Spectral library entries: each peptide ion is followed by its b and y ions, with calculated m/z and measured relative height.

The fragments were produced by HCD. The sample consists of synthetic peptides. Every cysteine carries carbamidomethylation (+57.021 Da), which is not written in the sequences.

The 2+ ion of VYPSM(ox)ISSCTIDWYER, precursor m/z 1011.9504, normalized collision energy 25
[263.139,1] "b2"
[467.225,3] "y3"
[653.304,5] "y4"
[768.331,6] "y5"
[880.885,100] "y14(2+)"
[962.416,9] "y15(2+)"
[982.463,3] "y7"
[1142.494,3] "y8"
[1229.526,5] "y9"
[1316.558,16] "y10"
[1429.642,5] "y11"
[1663.709,2] "y13"
[1760.762,4] "y14"

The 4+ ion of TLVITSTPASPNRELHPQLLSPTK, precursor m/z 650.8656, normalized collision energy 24
[147.113,3] "y1"
[215.139,82] "b2"
[314.207,41] "b3"
[345.213,1] "y3"
[427.292,5] "b4"
[442.266,8] "y8(2+)"
[528.339,1] "b5"
[567.338,4] "y10(2+)"
[629.015,14] "y17(3+)"
[662.697,9] "y18(3+)"
[686.044,1] "b19(3+)"
[691.708,28] "y19(3+)"
[725.390,100] "y20(3+)"
[763.085,100] "y21(3+)"
[796.108,85] "y22(3+)"
[859.465,1] "b16(2+)"
[883.525,5] "y8"
[884.509,3] "b9"
[943.018,15] "y17(2+)"
[993.542,3] "y18(2+)"
[1037.058,6] "y19(2+)"
[1087.582,9] "y20(2+)"

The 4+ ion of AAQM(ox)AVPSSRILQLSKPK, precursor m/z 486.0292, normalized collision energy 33
[143.081,7] "b2"
[147.113,3] "y1"
[244.166,29] "y2"
[271.140,5] "b3"
[372.261,2] "y3"
[418.175,13] "b4"
[451.945,31] "y12(3+)"
[459.293,8] "y4"
[489.213,18] "b5"
[572.377,7] "y5"
[585.372,5] "y10(2+)"
[588.281,2] "b6"
[628.888,17] "y11(2+)"
[677.414,100] "y12(2+)"
[700.435,2] "y6"
[726.948,4] "y13(2+)"
[762.467,4] "y14(2+)"

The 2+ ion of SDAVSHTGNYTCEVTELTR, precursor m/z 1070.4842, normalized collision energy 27
[175.119,11] "y1"
[274.103,29] "b3"
[389.251,18] "y3"
[597.263,21] "b6"
[619.341,12] "y5"
[698.310,42] "b7"
[755.332,9] "b8"
[840.886,58] "y14(2+)"
[884.402,100] "y15(2+)"
[933.936,25] "y16(2+)"
[969.455,76] "y17(2+)"
[1007.483,15] "y8"
[1032.438,20] "b10"
[1108.530,29] "y9"
[1271.594,23] "y10"
[1385.637,18] "y11"
[1442.658,62] "y12"
[1543.706,57] "y13"
[1680.765,19] "y14"
[1767.797,21] "y15"

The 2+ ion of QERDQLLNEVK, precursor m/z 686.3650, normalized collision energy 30
[147.113,66] "y1"
[246.181,60] "y2"
[375.224,6] "y3"
[385.693,5] "b6(2+)"
[489.267,19] "y4"
[499.257,22] "b8(2+)"
[529.237,17] "b4"
[557.814,10] "y9(2+)"
[563.778,66] "b9(2+)"
[602.351,6] "y5"
[613.312,6] "b10(2+)"
[657.295,7] "b5"
[770.379,29] "b6"
[843.493,6] "y7"
[883.463,48] "b7"
[958.520,4] "y8"
[997.506,21] "b8"
[1126.549,100] "b9"
[1225.617,42] "b10"

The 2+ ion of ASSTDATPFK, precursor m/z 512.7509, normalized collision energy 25
[147.113,7] "y1"
[159.076,45] "b2"
[246.108,2] "b3"
[294.181,3] "y2"
[347.156,2] "b4"
[390.200,5] "y7(2+)"
[391.234,42] "y3"
[433.716,17] "y8(2+)"
[462.183,3] "b5"
[477.232,11] "y9(2+)"
[492.282,19] "y4"
[533.220,1] "b6"
[563.319,25] "y5"
[634.268,3] "b7"
[678.346,58] "y6"
[779.393,46] "y7"
[866.425,100] "y8"
[953.457,17] "y9"

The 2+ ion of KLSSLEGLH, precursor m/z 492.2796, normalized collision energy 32
[156.077,100] "y1"
[242.186,11] "b2"
[269.161,11] "y2"
[326.182,24] "y3"
[329.218,3] "b3"
[455.225,12] "y4"
[529.334,1] "b5"
[568.309,7] "y5"
[655.341,13] "y6"
[658.377,2] "b6"
[715.398,6] "b7"
[742.373,72] "y7"
[828.483,10] "b8"
[855.457,32] "y8"

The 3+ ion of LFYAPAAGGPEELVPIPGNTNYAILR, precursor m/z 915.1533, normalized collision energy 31
[175.119,7] "y1"
[261.160,23] "b2"
[288.203,4] "y2"
[401.287,2] "y3"
[424.223,23] "b3"
[472.324,7] "y4"
[495.260,11] "b4"
[559.801,82] "y10(2+)"
[592.313,1] "b5"
[635.388,6] "y5"
[663.350,4] "b6"
[664.870,3] "y12(2+)"
[714.404,2] "y13(2+)"
[734.387,8] "b7"
[749.430,6] "y6"
[791.409,5] "b8"
[848.430,7] "b9"
[850.478,7] "y7"
[945.483,1] "b10"
[964.521,7] "y8"
[1021.543,14] "y9"
[1074.526,5] "b11"
[1118.595,92] "y10"
[1203.568,17] "b12"
[1231.679,3] "y11"
[1316.652,9] "b13"
[1328.732,100] "y12"
[1415.721,3] "b14"
[1427.801,1] "y13"